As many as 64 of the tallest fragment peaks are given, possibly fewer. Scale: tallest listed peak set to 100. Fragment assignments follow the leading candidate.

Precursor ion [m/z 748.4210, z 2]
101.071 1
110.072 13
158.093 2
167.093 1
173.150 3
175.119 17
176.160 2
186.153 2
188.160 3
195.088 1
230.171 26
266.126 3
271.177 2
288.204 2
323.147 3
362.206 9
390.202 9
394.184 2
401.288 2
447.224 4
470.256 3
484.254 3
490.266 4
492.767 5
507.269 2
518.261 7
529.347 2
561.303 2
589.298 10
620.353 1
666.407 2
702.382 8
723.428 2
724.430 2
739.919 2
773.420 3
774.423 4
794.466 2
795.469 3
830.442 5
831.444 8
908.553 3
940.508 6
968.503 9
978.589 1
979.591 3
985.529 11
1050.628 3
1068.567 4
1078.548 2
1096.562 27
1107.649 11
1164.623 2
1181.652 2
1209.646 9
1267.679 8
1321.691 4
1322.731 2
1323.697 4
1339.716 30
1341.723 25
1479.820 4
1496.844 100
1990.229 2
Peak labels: y(1) 175.119, y(2) 288.204, y(3) 401.288, y(4) 529.347, y(5) 666.407, y(6) 723.428, y(7) 794.466, y(9) 978.589, b(1) 390.202, b(2) 447.224, b(3) 518.261, b(4) 589.298, b(5) 702.382, b(6) 773.420, b(7) 830.442, b(8)(2+) 484.254, y(1)-NH3 158.093, y(2)-NH3 271.177, a(1) 362.206, a(3) 490.266, a(4) 561.303, int(AGH) 266.126, int(GHQ) 323.147, int(AGHQ) 394.184, immonium Q 101.071, immonium H 110.072, intact tag 230.171
Peptide candidates:
1) [TMT6plex]-C[Carbamidomethyl]GAALAGHQLIR	0.99
Chemical formula: C61[13C]4H111N20[15N]O17S
Error: -1.2 ppm
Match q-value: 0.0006
Species: Homo sapiens

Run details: Taxonomy: Homo sapiens. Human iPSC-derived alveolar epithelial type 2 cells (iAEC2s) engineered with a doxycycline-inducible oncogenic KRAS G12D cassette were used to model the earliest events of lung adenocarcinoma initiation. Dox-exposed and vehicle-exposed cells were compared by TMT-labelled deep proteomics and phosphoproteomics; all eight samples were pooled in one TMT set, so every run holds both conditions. Conditions of this sample: strain: iPSC line with NKX2-1 GFP and SFTPC tdTomato reporters; material: iPSC-derived alveolar epithelial type 2 cells; genotype: doxycycline-inducible KRAS G12D in AAVS1; extract: whole proteome; tmt mix: doxycycline vs vehicle. The proteins had been digested by trypsin. Instrument | Q Exactive HF-X. Processing: isotope clusters collapsed and converted to charge 1; other peaks left as measured.